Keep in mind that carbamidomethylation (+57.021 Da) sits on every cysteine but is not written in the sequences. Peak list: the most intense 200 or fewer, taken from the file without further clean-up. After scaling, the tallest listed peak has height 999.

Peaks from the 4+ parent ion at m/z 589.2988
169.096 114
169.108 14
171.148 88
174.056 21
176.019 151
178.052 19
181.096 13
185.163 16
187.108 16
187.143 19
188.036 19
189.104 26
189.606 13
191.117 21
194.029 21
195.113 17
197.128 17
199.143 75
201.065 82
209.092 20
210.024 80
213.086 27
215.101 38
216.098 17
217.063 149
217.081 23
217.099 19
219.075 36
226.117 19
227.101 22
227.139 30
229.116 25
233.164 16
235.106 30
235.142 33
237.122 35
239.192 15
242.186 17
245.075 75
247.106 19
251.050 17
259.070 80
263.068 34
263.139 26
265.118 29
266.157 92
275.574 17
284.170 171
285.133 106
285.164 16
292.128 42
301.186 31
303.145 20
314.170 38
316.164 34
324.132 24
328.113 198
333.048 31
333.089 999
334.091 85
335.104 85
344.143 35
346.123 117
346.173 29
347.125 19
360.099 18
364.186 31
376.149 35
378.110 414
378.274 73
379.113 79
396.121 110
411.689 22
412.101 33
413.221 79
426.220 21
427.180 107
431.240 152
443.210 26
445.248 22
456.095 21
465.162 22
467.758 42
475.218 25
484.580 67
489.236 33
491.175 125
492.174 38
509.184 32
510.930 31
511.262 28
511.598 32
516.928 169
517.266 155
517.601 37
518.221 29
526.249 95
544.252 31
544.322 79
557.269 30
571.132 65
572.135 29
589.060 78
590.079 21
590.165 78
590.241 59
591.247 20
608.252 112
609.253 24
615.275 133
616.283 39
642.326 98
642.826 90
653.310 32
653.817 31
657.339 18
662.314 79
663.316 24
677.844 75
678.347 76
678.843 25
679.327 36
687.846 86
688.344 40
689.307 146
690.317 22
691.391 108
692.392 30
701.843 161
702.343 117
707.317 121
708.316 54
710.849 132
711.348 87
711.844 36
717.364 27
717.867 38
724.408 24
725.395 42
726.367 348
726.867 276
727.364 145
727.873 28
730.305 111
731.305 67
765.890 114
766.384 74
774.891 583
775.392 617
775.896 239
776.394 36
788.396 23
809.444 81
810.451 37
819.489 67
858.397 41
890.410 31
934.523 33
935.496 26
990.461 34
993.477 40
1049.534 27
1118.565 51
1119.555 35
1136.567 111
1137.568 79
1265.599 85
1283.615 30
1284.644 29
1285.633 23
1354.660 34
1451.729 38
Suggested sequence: VVDETYVPPAFSDDKFIFHK (prob. 99%)
PTMs: none | Calculated mass: 2353.1630 Da | Matched intensity: 47% | Bond coverage: 17 of 19 | Cleavage: one end was not made by the enzyme | Stretches of unproven order: H19-K20
Explained peaks: 171.15 is a2; 199.14 is b2; 284.17 is y2; 314.17 is b3; 316.16 is int(PAF); 328.11 is int(DET-H2O); 344.14 is int(VDE); 346.12 is int(DET); 346.17 is int(TYV-H2O); 347.13 is int(DET) isotope; 364.19 is int(TYV); 431.24 is y3; 443.21 is b4; 465.16 is int(FSDD); 467.76 is y7++; 484.58 is y12+++; 509.18 is int(DETY); 516.93 is y13+++; 517.27 is y13+++ isotope; 517.60 is y13+++ 2nd isotope; 518.22 is int(PAFSD); 526.25 is b5-H2O; 544.25 is b5; 544.32 is y4; 615.28 is int(PPAFSD); 616.28 is int(PPAFSD) isotope; 642.33 is y10++; 642.83 is y10++ isotope; 677.84 is y11++; 678.35 is y11++ isotope; 678.84 is y11++ 2nd isotope; 679.33 is a6; 689.31 is b6-H2O; 690.32 is b6-H2O isotope; 691.39 is y5; 692.39 is y5 isotope; 707.32 is b6; 708.32 is b6 isotope; 717.36 is y12-H2O++; 717.87 is y12-NH3++; 726.37 is y12++; 726.87 is y12++ isotope; 727.36 is y12++ 2nd isotope; 765.89 is y13-H2O++; 774.89 is y13++; 775.39 is y13++ isotope; 775.90 is y13++ 2nd isotope; 776.39 is y13++ 3rd isotope; 819.49 is y6; 934.52 is y7; 1049.53 is y8; 1118.57 is y9-H2O; 1119.56 is y9-NH3; 1136.57 is y9; 1137.57 is y9 isotope; 1283.62 is y10; 1354.66 is y11; 1451.73 is y12

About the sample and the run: Sampled organism(s): Homo sapiens. Conditions of this sample: material: urine; time: within 72 hours of birth; extract: MStern Blotting tryptic digest. Digestion was done with trypsin. Acquisition details: instrument Q Exactive, fragmentation HCD.